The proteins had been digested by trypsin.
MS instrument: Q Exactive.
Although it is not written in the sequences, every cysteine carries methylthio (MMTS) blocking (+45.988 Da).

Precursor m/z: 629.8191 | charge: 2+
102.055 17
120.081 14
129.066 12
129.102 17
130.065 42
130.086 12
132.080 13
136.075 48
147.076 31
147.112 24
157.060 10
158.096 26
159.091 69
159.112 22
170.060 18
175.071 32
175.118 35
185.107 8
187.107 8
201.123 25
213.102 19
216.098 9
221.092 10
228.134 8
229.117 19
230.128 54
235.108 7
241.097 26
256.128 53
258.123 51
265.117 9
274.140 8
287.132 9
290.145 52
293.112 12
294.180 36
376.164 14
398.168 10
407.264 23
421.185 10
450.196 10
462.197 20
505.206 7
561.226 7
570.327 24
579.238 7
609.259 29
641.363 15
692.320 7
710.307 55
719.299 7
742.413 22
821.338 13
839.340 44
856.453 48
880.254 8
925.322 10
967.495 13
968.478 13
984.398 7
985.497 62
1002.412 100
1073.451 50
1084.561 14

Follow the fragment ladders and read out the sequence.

The precursor ion at m/z 629.8191 carries charge 2+, so its neutral mass is 1257.624 Da.

The y-ion series, read from the C-terminus, with a start of 19.018 (water plus a proton):
y1 147.112: +128.094 = K
y2 294.180: +147.068 = F
y3 407.264: +113.084 = L/I
y4 570.327: +163.063 = Y
y5 641.363: +71.036 = A
y6 742.413: +101.050 = T
y7 856.453: +114.040 = N
y8 985.497: +129.044 = E
y9 1084.561: +99.064 = V
Remaining mass between the last y ion and MH+: 174.07 = a gap consistent with S + S

In the b series, reading runs from the N-terminus and begins at a proton (1.007):
b2 175.071: +174.064 = a gap consistent with S + S
b3 274.140: +99.069 = V

What the steps support is [174.064]VENTAYLFK; they leave the rest open. Any L could be I.

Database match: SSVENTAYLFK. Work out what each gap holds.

- SS: calculated 174.064, observed 174.064
Total: 1257.624 Da calculated, 1257.624 Da from the precursor.

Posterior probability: 99%
Fragment matches: Imm-E = 102.055 | Imm-F = 120.081 | y1-H2O+ = 129.102 | y1-NH3+ = 130.086 | Imm-Y = 136.075 | a2+ = 147.076 | y1+ = 147.112 | b2-H2O+ = 157.060 | b2+ = 175.071 | b3-H2O+ = 256.128 | b3+ = 274.140 | NTA internal = 287.132 | y2+ = 294.180 | y3+ = 407.264 | NTAY internal = 450.196 | y4+ = 570.327 | y5+ = 641.363 | y6+ = 742.413 | y7+ = 856.453 | y8-NH3+ = 968.478 | y8+ = 985.497 | y9+ = 1084.561
Likely co-fragmented peptide: WAYETFGDDR, charge 2, m/z 630.27; its peaks: y1+ = 175.118 | b2+ = 258.123 | y2+ = 290.145 | b3+ = 421.185 | y5+ = 609.259 | y6+ = 710.307 | y8+ = 1002.412 | y9+ = 1073.451